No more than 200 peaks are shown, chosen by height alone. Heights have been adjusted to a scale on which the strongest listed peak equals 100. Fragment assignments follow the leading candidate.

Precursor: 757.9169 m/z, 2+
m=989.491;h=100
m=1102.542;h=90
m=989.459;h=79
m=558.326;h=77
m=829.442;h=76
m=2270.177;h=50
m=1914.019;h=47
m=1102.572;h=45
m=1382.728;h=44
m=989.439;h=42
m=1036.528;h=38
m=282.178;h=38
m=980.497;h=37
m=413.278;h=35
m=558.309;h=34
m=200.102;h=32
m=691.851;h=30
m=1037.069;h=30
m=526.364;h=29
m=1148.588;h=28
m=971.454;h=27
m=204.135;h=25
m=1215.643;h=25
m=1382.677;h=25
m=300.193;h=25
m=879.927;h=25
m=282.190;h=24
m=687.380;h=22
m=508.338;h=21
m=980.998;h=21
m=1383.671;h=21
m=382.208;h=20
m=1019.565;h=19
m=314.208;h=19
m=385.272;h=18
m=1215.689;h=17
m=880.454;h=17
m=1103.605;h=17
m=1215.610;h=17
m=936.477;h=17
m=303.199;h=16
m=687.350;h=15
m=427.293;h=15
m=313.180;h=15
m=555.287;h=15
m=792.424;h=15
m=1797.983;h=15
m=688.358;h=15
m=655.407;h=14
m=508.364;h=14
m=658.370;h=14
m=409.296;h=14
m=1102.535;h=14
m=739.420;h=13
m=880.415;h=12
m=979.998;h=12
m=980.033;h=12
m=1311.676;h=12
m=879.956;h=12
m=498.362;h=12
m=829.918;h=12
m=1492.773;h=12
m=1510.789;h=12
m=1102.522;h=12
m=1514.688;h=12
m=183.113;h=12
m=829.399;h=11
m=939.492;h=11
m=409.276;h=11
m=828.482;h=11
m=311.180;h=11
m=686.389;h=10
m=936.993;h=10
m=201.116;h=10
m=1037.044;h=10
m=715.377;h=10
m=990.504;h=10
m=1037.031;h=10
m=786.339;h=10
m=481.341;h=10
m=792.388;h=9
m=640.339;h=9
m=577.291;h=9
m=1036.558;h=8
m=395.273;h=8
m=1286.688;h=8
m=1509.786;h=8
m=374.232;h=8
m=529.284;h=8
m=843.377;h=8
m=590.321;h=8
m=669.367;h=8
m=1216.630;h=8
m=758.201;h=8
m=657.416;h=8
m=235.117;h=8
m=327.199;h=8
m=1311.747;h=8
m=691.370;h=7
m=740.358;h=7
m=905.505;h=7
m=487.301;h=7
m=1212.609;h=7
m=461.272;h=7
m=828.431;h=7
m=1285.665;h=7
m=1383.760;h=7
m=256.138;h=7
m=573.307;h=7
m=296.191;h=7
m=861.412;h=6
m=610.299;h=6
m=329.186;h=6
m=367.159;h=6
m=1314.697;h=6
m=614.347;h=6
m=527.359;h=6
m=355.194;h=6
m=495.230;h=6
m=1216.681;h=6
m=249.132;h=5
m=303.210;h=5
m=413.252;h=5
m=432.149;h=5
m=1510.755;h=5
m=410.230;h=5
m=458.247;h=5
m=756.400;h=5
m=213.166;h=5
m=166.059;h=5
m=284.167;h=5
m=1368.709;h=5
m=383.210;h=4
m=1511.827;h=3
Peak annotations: y2 at 204.135, y3 at 303.199, y5 at 461.272, y6 at 558.326, y7 at 687.380, y9 at 829.442, y10 at 989.459, y11 at 1102.542, y12 at 1215.643, y13 at 1314.697, b3 at 300.193, b4 at 413.278, b5 at 526.364, b6 at 686.389, b8 at 828.482, b12 at 1212.609, b13 at 1311.676, b14 at 1368.709, y7-H2O at 669.367, y10-H2O at 971.454, b2-H2O at 183.113, b3-H2O at 282.178, b4-H2O at 395.273, b7-H2O at 739.420, b9-H2O at 939.492, b10-H2O at 1036.558, a5 at 498.362, int TVL at 314.208, int TVLL at 427.293, int LLC[Carbamidomethyl]A at 458.247
Likeliest peptide: VTVLLC[Carbamidomethyl]AAEPSAVGK (0.99)
Modified residues: carbamidomethylation on C6
Formula: C66H115N17O21S
Precursor mass error: +1.2 ppm
Matched intensity: 33%
Bond coverage: 11 of 14
Source protein: Transient receptor potential cation channel subfamily M member 2 (D915_001139, A0A4E0RJQ9)
Position in protein: 149-163
Species: Fasciola hepatica

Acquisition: The sample originates from Fasciola hepatica. Extracellular vesicles from 5 h adult worm excretory-secretory culture, concentrated by gravity flow dialysis (1000 kDa) and 0.2 µm filtered; in-solution trypsin digestion, C18 stage tip, nanoLC-ESI-MS/MS on Orbitrap Fusion, Mascot/Scaffold search. Sample conditions: material: extracellular vesicles from excretory-secretory products; time: adult stage, 5 h culture; extract: gravity flow dialysis isolation. enzyme=trypsin.